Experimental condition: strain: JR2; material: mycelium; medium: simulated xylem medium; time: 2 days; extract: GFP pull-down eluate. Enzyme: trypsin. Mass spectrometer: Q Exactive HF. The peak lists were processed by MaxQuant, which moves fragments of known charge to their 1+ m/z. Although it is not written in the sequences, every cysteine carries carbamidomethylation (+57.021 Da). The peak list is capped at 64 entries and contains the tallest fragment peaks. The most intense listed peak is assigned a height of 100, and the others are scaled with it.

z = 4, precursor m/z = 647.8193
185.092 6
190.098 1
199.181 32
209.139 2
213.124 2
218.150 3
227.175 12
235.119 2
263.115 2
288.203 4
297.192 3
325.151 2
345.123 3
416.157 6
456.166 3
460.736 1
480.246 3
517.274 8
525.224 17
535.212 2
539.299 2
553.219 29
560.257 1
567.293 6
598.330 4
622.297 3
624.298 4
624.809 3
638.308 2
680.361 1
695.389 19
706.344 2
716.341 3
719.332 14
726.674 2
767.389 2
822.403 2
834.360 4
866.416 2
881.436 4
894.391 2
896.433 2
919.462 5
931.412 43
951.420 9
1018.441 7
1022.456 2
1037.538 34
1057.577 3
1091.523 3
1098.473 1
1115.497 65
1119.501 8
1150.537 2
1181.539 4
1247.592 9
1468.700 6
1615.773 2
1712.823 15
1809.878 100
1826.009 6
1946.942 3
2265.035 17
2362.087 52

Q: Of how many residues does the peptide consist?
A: It contains 24 residues.

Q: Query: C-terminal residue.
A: R = arginine.

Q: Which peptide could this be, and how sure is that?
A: ILPSCAHPPFGPAKPSPDSDVNER (prob. 99%)

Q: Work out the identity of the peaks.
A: {"185.092": "internal PS", "199.181": "a2", "227.175": "b2", "235.119": "internal HP", "297.192": "internal PAK", "345.123": "internal PSC", "416.157": "internal PSCA", "456.166": "internal SCAH", "517.274": "y4", "553.219": "internal PSCAH", "567.293": "internal PPFGPA", "598.330": "internal PFGPAK", "622.297": "y11^2", "706.344": "y13^2", "719.332": "y6", "726.674": "y20^3", "834.360": "y7", "896.433": "y17-H2O^2", "931.412": "y8", "1018.441": "y9", "1098.473": "y10-NH3", "1115.497": "y10", "1181.539": "y22^2", "1468.700": "y14", "1615.773": "y15", "1712.823": "y16", "1809.878": "y17", "1946.942": "y18", "2265.035": "y21", "2362.087": "y22"}